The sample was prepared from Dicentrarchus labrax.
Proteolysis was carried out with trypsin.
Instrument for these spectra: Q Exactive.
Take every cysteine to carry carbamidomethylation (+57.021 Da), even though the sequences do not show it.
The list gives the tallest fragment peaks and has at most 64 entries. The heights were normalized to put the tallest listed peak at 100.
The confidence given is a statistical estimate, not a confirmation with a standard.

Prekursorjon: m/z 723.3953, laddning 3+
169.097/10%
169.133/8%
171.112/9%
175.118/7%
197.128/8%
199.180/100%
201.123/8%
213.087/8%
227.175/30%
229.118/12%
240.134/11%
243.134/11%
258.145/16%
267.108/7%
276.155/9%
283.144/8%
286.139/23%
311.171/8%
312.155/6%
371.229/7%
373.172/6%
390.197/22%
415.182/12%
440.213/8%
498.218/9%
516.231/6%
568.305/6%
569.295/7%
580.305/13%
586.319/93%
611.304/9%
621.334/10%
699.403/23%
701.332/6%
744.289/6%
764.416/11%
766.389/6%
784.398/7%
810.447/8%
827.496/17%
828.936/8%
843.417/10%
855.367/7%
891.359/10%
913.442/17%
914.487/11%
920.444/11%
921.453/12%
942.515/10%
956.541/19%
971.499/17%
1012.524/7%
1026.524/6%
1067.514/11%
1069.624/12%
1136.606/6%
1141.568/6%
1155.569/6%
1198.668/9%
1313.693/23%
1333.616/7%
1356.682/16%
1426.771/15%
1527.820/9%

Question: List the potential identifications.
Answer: IIDGLETLDELEKLPVNEK - firm

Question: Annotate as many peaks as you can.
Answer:
| m/z | ion |
|---|---|
| 169.133 | int. PV-CO |
| 171.112 | int. GL |
| 197.128 | int. PV |
| 199.180 | a2 |
| 201.123 | int. ID-CO |
| 227.175 | b2 |
| 229.118 | int. ID |
| 243.134 | int. LE |
| 258.145 | y2-H2O |
| 276.155 | y2 |
| 286.139 | int. IDG |
| 311.171 | int. PVN |
| 371.229 | int. LEK |
| 373.172 | y3-NH3 |
| 390.197 | y3 |
| 415.182 | int. DGLE |
| 440.213 | int. PVNE |
| 568.305 | y5-H2O |
| 569.295 | y5-NH3 |
| 586.319 | y5 |
| 699.403 | y6 |
| 764.416 | y13++ |
| 827.496 | y7 |
| 828.936 | y14++ |
| 956.541 | y8 |
| 971.499 | y17++ |
| 1069.624 | y9 |
| 1198.668 | y10 |
| 1313.693 | y11 |
| 1426.771 | y12 |
| 1527.820 | y13 |

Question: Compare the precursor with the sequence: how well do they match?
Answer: Calculated m/z: 723.3947; error: +0.8 ppm.

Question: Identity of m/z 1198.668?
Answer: m/z: 1198.668 | Ion: y10 | Description: the last 10 residues (ELEKLPVNEK), charge 1+

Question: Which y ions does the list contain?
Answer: y2, y3, y5, y6, y7, y8, y9, y10, y11, y12, y13, y14 and y17.